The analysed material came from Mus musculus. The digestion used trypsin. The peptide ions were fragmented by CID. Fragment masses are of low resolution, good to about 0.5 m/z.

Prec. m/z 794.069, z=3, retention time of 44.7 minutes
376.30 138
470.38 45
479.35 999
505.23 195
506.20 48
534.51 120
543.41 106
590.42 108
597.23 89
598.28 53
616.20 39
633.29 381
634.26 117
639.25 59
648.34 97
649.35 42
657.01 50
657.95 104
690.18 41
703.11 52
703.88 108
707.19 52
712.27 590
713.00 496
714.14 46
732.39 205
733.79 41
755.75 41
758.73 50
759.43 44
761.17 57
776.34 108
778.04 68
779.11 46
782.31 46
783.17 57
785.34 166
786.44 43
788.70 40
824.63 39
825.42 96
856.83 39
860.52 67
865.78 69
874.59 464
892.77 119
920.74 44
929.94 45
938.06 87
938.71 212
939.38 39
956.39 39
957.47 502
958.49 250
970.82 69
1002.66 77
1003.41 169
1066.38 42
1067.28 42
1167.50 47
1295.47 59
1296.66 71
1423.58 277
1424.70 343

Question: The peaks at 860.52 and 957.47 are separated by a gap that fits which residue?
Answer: Measured gap 96.95 versus residue mass 97.05: a match to proline (P).

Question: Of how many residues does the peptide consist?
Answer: The peptide is 18 residues long.

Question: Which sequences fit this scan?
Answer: DEPVRPDQETQQPQVQEK[+229.1629] (prob. 99%)

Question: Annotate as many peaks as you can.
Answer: [(479.35, "y6 2+"), (712.27, "b12 2+"), (957.47, "y6"), (874.59, "b15 2+"), (633.29, "y3"), (1423.58, "b12"), (958.49, "y6 isotope"), (938.71, "b16 2+"), (732.39, "y4"), (505.23, "y2"), (1003.41, "b17 2+"), (376.30, "y1"), (892.77, "y13 2+"), (634.26, "y3 isotope"), (543.41, "y7 2+"), (657.95, "y9 2+"), (648.34, "b11 2+"), (597.23, "b5"), (1296.66, "y9-H2O"), (860.52, "y5"), (1295.47, "b11"), (639.25, "b11-H2O 2+"), (506.20, "y2 isotope"), (1167.50, "b10"), (1066.38, "b9")]

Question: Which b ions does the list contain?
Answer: b5, b9, b10, b11, b12, b15, b16 and b17.